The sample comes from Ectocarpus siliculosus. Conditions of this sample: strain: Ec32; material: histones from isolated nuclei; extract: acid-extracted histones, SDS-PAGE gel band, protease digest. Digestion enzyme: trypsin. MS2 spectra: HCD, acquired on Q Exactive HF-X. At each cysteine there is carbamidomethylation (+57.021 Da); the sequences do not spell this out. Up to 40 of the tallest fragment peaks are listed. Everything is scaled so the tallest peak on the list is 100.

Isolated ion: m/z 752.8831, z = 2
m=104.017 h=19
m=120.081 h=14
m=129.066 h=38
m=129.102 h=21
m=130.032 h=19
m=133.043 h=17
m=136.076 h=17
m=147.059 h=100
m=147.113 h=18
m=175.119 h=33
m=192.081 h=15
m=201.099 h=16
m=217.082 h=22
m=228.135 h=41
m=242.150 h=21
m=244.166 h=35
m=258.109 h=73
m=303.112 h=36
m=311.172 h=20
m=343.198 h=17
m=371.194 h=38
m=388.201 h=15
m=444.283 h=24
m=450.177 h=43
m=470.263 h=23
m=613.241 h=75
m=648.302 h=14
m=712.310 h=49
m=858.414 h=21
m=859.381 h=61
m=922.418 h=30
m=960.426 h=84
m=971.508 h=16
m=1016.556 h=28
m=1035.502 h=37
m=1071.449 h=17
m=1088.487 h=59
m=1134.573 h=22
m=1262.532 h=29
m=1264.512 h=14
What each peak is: 147.113: y_1, 244.166: y_2, 922.418: y_8, 1035.502: y_9, 1134.573: y_10, 129.066: b_2, 258.109: b_3, 371.194: b_4, 470.263: b_5, 129.102: y_1-H2O, 971.508: y_9-CH4SO, 343.198: a_4
Suggested sequence: GAEIVISDM(ox)TDLPK
Estimated probability: 99%
PTMs: oxidation on M9 | Mass error: +1.7 ppm | Bond coverage: 7 of 13 | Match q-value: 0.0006 | Source protein: Haloacid dehalogenase-like hydrolase (Esi_0100_0020, D8LC90) | Location: 276-289 | Order not fixed by the main ion series: G1-A2, S7-L12